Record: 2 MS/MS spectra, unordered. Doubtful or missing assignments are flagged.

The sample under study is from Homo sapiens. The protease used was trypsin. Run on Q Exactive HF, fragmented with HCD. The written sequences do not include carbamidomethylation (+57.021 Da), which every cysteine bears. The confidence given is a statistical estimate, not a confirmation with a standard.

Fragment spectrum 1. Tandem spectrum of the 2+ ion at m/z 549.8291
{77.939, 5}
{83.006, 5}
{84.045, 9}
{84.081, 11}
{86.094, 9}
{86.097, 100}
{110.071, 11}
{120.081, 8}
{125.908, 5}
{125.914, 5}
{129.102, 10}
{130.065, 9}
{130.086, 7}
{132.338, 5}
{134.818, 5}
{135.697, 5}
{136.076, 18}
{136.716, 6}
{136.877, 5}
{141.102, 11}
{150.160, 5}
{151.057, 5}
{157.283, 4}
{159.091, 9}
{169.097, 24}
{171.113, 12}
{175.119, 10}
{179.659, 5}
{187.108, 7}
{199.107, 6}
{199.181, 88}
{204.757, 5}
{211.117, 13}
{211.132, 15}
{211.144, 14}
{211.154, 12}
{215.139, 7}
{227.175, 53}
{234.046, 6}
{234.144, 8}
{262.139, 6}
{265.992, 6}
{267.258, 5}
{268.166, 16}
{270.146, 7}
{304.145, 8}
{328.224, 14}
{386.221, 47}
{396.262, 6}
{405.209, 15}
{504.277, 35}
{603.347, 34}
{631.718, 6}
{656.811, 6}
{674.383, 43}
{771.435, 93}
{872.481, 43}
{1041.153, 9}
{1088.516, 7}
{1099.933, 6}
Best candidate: LITPAVVSE[Methyl]R 90%
Mass error: -0.7 ppm | Protein match: Small ribosomal subunit protein eS25 (RPS25, P62851)
Marked peaks:
{77.939, 5} <unknown>
{83.006, 5} <unknown>
{84.045, 9} <unknown>
{84.081, 11} <unknown>
{86.094, 9} <unknown>
{86.097, 100} <immonium L/I>
{110.071, 11} <unknown>
{120.081, 8} <unknown>
{125.908, 5} <unknown>
{125.914, 5} <unknown>
{129.102, 10} <unknown>
{130.065, 9} <unknown>
{130.086, 7} <unknown>
{132.338, 5} <unknown>
{134.818, 5} <unknown>
{135.697, 5} <unknown>
{136.076, 18} <unknown>
{136.716, 6} <unknown>
{136.877, 5} <unknown>
{141.102, 11} <internal PA-CO>
{150.160, 5} <unknown>
{151.057, 5} <unknown>
{157.283, 4} <unknown>
{159.091, 9} <unknown>
{169.097, 24} <internal PA>
{171.113, 12} <internal AV>
{175.119, 10} <y1+>
{179.659, 5} <unknown>
{187.108, 7} <internal VS>
{199.107, 6} <internal TP>
{199.181, 88} <a2+>
{204.757, 5} <unknown>
{211.117, 13} <unknown>
{211.132, 15} <unknown>
{211.144, 14} <unknown>
{211.154, 12} <unknown>
{215.139, 7} <internal IT>
{227.175, 53} <b2+>
{234.046, 6} <unknown>
{234.144, 8} <unknown>
{262.139, 6} <unknown>
{265.992, 6} <unknown>
{267.258, 5} <unknown>
{268.166, 16} <internal PAV>
{270.146, 7} <internal TPA>
{304.145, 8} <unknown>
{328.224, 14} <b3+>
{386.221, 47} <y7++>
{396.262, 6} <unknown>
{405.209, 15} <y3+>
{504.277, 35} <y4+>
{603.347, 34} <y5+>
{631.718, 6} <unknown>
{656.811, 6} <unknown>
{674.383, 43} <y6+>
{771.435, 93} <y7+>
{872.481, 43} <y8+>
{1041.153, 9} <unknown>
{1088.516, 7} <unknown>
{1099.933, 6} <unknown>

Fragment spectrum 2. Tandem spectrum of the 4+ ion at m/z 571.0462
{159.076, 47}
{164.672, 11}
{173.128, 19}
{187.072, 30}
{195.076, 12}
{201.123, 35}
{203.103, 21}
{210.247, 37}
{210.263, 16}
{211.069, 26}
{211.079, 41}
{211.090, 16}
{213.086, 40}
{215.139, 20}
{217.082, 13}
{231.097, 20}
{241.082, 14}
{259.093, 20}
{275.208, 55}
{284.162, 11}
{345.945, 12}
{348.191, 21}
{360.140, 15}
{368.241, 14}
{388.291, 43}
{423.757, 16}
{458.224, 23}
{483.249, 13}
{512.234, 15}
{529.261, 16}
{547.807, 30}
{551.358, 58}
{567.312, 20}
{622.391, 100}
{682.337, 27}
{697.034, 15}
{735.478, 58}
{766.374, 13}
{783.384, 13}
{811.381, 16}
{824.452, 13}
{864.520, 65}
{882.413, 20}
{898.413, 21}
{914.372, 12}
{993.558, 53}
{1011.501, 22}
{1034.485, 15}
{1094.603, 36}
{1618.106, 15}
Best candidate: no peptide assigned